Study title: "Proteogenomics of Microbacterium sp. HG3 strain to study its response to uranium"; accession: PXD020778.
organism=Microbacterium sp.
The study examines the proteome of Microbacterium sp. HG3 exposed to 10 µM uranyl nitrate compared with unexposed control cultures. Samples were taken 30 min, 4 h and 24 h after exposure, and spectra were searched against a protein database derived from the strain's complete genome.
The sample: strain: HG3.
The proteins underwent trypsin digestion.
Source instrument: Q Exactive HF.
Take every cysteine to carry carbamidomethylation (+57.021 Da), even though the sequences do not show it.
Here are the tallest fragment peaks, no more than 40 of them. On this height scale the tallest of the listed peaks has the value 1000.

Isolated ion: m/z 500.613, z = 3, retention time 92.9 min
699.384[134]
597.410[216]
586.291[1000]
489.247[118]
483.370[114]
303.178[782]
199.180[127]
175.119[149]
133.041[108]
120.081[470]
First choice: LLDLFAQLPADQR 90%
Chemical formula: C68H110N18O20 | Monoisotopic mass: 1498.8144 Da | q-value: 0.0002 | Neutral mass: 1498.817 Da
Interpreted peaks: 175.12 = y1; 303.18 = y2; 489.25 = y4; 586.29 = y5; 699.38 = y6; 199.18 = a2; 120.08 = imm. F